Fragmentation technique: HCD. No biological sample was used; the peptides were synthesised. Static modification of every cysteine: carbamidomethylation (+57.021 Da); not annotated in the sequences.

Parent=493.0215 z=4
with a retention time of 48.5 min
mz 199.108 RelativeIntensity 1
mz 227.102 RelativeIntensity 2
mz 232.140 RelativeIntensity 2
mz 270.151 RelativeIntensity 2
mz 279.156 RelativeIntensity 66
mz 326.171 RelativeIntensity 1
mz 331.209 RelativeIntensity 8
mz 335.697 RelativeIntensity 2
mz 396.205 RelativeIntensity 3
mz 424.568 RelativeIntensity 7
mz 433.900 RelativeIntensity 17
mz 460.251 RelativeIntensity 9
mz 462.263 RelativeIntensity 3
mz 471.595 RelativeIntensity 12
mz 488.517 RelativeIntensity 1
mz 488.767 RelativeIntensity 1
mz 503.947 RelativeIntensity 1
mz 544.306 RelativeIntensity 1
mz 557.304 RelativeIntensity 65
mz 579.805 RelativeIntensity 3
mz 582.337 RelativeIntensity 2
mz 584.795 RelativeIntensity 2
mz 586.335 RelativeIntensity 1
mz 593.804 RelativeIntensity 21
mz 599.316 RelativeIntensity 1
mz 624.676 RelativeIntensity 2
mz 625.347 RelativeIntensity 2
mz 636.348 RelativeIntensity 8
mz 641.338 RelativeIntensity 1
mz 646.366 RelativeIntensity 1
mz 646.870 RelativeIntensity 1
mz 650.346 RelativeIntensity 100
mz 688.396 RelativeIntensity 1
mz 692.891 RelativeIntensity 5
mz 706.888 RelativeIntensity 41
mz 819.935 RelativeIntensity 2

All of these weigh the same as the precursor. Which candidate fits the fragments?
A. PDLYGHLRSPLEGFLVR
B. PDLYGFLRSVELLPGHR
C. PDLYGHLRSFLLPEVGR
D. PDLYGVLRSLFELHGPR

Selected: C, PDLYGHLRSFLLPEVGR. The counts of b and y ions that match are 5 for A, 4 for B, 17 for C and 3 for D.

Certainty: firm, 99%
What each peak is:
mz,ion
650.35,b11 2+
279.16,y5 2+
557.30,y5
706.89,b12 2+
593.80,b10 2+
433.90,b11 3+
471.60,b12 3+
460.25,y4
331.21,y3
396.21,b10 3+
227.10,int. PE
335.70,y6 2+
232.14,y2
584.80,b10-H2O 2+
270.15,y5-H2O 2+
819.94,b14 2+
624.68,y16 3+
326.17,b3
641.34,b11-H2O 2+
199.11,int. PE-CO
488.52,parent-H2O 4+
586.34,y15 3+
503.95,b13 3+
488.77,parent-NH3 4+